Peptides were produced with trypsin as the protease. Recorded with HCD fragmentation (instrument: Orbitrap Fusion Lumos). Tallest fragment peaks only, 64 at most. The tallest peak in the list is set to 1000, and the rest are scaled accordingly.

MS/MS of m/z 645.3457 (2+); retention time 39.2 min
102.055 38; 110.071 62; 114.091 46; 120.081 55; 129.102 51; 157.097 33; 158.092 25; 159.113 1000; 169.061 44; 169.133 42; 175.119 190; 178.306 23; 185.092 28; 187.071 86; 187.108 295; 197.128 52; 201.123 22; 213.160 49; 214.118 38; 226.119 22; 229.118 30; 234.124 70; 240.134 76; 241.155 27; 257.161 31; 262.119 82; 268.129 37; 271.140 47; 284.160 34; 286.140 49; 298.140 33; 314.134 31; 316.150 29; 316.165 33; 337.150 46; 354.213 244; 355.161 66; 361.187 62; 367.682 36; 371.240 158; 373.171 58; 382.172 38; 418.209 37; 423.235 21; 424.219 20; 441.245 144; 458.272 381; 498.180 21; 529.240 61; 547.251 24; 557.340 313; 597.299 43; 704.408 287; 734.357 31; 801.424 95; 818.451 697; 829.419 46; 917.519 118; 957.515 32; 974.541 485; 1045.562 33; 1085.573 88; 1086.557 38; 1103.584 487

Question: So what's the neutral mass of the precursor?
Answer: 1288.677 Da; that is (m/z − 1.00728) times 2.

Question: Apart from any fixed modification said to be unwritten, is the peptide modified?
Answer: Nope.

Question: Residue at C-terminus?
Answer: Residue: arginine (R).

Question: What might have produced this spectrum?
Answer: SVEGVNFVSPVR
Certainty: 0.99

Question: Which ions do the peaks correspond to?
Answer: a2 = 159.113; y7 = 818.451; y10 = 1103.584; y9 = 974.541; y4 = 458.272; y5 = 557.340; b2 = 187.108; y6 = 704.408; y3-17 = 354.213; y1 = 175.119; y3 = 371.240; y4-17 = 441.245; y8 = 917.519; y7-17 = 801.424; y10-18 = 1085.573; internal EG = 187.071; internal NF = 262.119; internal NF-28 = 234.124; b4-18 = 355.161; internal VNF = 361.187; b4 = 373.171; immonium F = 120.081; internal PV = 197.128; internal GV-28 = 129.102; internal VEG = 286.140; internal GVN = 271.140; internal EG-18 = 169.061; internal PV-28 = 169.133; immonium E = 102.055; internal VN = 214.118; y10-17 = 1086.557; internal GVNF = 418.209; internal VEG-18 = 268.129; internal VSP = 284.160; internal GV = 157.097; b3-18 = 298.140; y9-17 = 957.515; y2-17 = 257.161; internal VE = 229.118; b3 = 316.150; internal SP = 185.092; y1-17 = 158.092; internal VE-28 = 201.123

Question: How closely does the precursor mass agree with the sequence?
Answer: We calculate m/z 645.3461, so the error is -0.5 ppm.

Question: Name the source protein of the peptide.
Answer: Dipeptidyl peptidase 1 (O3P69_007585, A0AAW0UW75), residues 201 to 212.